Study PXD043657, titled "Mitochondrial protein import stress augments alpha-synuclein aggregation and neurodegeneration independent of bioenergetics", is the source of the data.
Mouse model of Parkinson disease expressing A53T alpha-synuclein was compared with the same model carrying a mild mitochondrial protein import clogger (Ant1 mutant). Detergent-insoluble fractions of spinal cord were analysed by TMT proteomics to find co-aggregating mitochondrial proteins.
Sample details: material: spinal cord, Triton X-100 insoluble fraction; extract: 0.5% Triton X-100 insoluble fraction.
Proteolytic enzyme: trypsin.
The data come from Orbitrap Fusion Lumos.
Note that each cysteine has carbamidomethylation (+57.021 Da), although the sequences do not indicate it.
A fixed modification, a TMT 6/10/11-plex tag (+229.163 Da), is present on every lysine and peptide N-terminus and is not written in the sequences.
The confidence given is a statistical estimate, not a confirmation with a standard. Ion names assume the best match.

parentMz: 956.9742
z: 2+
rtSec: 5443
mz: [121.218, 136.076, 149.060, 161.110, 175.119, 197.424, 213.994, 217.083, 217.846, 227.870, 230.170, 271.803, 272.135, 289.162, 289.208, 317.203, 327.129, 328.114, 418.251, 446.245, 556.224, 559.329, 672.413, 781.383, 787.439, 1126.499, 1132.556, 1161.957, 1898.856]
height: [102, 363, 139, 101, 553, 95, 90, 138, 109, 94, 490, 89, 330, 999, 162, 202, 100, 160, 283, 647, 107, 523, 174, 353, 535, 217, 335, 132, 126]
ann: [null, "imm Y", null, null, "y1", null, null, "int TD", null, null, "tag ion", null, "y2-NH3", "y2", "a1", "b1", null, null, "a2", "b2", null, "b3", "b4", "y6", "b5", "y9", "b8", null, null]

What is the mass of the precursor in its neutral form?
1911.934 Da = 2 × (m/z − 1.00728).

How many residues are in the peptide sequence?
14 residues in total.

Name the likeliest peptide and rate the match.
SEILDETDLYTDNR
Assignment confidence: 99%

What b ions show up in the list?
b1, b2, b3, b4, b5 and b8.